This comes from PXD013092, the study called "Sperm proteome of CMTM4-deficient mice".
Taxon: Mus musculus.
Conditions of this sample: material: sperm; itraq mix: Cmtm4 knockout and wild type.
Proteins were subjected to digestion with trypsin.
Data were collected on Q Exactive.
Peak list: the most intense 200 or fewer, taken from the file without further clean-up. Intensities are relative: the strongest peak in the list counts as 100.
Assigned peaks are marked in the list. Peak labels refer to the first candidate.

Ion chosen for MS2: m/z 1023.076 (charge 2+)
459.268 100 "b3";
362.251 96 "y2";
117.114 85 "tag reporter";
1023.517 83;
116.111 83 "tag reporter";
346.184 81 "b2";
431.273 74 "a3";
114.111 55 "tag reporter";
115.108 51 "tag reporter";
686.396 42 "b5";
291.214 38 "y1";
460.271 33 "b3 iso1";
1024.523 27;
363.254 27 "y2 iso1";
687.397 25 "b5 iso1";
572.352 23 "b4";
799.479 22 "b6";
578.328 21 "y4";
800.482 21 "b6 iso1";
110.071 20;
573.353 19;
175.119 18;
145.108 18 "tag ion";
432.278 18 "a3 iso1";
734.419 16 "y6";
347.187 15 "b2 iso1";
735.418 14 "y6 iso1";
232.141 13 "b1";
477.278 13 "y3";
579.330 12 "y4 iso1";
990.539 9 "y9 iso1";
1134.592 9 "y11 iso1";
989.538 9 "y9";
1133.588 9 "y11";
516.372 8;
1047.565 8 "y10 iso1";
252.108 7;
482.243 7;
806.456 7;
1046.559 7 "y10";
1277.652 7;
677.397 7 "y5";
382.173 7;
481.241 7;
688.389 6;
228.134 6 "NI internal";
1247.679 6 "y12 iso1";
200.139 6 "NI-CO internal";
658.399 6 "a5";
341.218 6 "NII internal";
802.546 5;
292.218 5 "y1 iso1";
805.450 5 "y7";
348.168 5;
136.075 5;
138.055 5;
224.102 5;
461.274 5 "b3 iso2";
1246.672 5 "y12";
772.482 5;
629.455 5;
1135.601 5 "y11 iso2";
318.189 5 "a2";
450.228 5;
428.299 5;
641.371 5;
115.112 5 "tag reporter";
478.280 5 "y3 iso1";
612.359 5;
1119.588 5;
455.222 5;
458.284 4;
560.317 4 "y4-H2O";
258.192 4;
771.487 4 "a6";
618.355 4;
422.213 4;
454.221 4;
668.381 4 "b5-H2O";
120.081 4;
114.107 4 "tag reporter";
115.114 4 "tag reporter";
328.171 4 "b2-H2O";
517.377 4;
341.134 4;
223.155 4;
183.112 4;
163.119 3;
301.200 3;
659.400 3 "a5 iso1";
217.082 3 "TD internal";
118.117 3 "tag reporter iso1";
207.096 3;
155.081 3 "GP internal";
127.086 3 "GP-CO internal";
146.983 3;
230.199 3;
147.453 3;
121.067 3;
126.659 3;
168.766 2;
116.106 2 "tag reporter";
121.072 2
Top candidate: (itraq4)-SNIINLLSGPSAGVTDAK(itraq4) (99%)
Calculated monoisotopic mass: 2044.1408 Da | Share of listed intensity explained: 77% | Bond coverage: 16 of 17 | Source protein: Fibrous sheath-interacting protein 2 (Fsip2, A2ARZ3) | Residues: 5481-5498 | Measured neutral mass: 2044.137 Da